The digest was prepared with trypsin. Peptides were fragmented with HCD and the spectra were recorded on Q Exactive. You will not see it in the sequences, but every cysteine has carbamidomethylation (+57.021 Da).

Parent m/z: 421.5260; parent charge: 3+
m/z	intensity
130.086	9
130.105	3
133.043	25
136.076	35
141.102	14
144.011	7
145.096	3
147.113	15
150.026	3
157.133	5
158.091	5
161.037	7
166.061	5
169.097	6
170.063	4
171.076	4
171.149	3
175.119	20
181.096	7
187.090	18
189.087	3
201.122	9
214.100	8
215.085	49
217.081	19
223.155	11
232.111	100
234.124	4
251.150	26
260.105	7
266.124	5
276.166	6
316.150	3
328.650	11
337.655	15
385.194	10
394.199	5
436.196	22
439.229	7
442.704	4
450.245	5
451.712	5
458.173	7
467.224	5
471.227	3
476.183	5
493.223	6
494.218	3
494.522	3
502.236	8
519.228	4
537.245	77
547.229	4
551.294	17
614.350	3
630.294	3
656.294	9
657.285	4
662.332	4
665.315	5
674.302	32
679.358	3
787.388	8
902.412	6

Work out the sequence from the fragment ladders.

The precursor has m/z 421.5260 and charge 3+, which gives a neutral mass of 1261.556 Da.

y ladder, starting at 19.018 for water plus a proton, read from the C-terminus:
y1 175.119: +156.101 = R
y2 276.166: +101.047 = T
y3 436.196: +160.030 = C(+57.02)
y4 537.245: +101.049 = T
y5 674.302: +137.057 = H
y6 787.388: +113.086 = L/I
y7 902.412: +115.024 = D
From the end of the y ladder to the whole peptide (MH+): 360.15 = unidentified residues

The b ions, taken from the N-terminus, build up from a proton (1.007):
b2 260.105: +259.098 = a mass that would fit C(+57.02) + V, or M + Q
b4 476.183: +216.078 = a mass that would fit D + T, or E + S

b 260.105 plus y 902.412 differs from the neutral mass plus two protons by 101.05 = T

So far the sequence reads [259.098 Da]TDLHTCTR, with masses in place of the unread parts. I and L are not distinguished.

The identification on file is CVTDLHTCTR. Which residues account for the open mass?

C(+57.02)V accounts for the 259.098 gap (calc. 259.099).
Total: 1261.554 Da calculated, 1261.556 Da from the precursor.

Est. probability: 0.99
Explained peaks:
a1	133.043
y1-17	158.091
y1	175.119
int TD-28	189.087
int VT	201.122
int TD	217.081
int LH-28	223.155
a2	232.111
int LH	251.150
b2	260.105
y2	276.166
int VTD	316.150
y5-18(2+)	328.650
y5(2+)	337.655
y6-18(2+)	385.194
y6(2+)	394.199
y3	436.196
y7-18(2+)	442.704
y7(2+)	451.712
b4-18	458.173
int TDLH	467.224
b4	476.183
y8-18(2+)	493.223
y8(2+)	502.236
y4-18	519.228
y4	537.245
y5-18	656.294
y5-17	657.285
y5	674.302
y6	787.388
y7	902.412